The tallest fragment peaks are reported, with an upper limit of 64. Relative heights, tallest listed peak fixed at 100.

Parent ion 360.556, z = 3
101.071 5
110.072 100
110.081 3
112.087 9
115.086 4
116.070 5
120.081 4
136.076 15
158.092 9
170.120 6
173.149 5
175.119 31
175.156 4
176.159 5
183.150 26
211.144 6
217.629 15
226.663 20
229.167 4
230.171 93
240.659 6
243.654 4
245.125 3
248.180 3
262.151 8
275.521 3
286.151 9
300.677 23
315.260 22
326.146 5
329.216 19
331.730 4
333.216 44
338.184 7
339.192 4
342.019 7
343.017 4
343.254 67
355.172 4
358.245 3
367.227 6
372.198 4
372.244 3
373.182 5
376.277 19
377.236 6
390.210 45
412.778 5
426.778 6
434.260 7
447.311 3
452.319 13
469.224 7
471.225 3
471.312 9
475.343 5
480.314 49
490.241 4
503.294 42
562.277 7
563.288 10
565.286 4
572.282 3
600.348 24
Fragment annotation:
- y1, 175.119
- y2, 262.151
- y3, 390.210
- y4, 503.294
- y5, 600.348
- y5^2+, 300.677
- b1, 343.254
- b2, 480.314
- b2^2+, 240.659
- y1-17, 158.092
- y2-17, 245.125
- y3-18, 372.198
- y3-17, 373.182
- a1, 315.260
- a2, 452.319
- internal PL-28, 183.150
- internal PL, 211.144
- imm(Q), 101.071
- imm(H), 110.072
- imm(R-17), 112.087
- intact tag, 230.171
Peptide candidates:
* (+229.16)-IHPLQSR (high)
Elemental formula: C45[13C]4H83N14[15N]O12
Monoisotopic mass: 1078.6450 Da
Explained intensity: 65%
Bonds covered: 6 of 6
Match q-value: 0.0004
Species: Rattus norvegicus
Measured neutral mass: 1078.646 Da
Order taken from the database: none

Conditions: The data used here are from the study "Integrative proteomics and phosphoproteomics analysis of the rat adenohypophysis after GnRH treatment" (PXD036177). Organism(s): Rattus norvegicus. Sample conditions: material: adenohypophysis; multiplexed conditions: negative control and GnRH (gonadorelin) treated. Proteins were subjected to digestion with trypsin. Acquisition details: instrument Q Exactive HF, fragmentation HCD.